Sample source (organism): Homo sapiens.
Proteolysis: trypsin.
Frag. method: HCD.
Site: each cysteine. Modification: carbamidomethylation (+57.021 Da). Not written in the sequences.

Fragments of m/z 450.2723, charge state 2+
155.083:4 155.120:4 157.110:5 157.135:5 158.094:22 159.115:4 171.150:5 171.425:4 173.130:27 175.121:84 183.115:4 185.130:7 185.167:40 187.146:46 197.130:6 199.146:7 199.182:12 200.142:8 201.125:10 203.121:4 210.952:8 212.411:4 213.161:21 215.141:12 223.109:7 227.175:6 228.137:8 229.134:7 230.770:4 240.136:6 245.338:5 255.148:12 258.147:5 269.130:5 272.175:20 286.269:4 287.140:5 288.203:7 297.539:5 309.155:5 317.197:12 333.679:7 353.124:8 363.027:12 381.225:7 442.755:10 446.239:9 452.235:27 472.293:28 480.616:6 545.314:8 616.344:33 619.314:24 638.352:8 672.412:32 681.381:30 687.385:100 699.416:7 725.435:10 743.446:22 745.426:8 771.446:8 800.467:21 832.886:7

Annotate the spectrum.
{"y1-H2O": 157.110, "y1-NH3": 158.094, "y1": 175.121, "a2": 185.167, "b2": 213.161, "y2-NH3": 229.134, "y3": 317.197, "y4": 446.239, "y5": 545.314, "y6": 616.344, "y7": 687.385, "y8": 800.467}

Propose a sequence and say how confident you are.
VLAAVQ[Deamidated]AAR
Confidence in the match: almost certain

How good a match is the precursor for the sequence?
m/z calculated: 450.2691. Resulting error: +7.1 ppm.

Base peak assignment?
m/z 687.385 is assigned as y7, that is, the last 7 residues (AAVQAAR), charge 1+.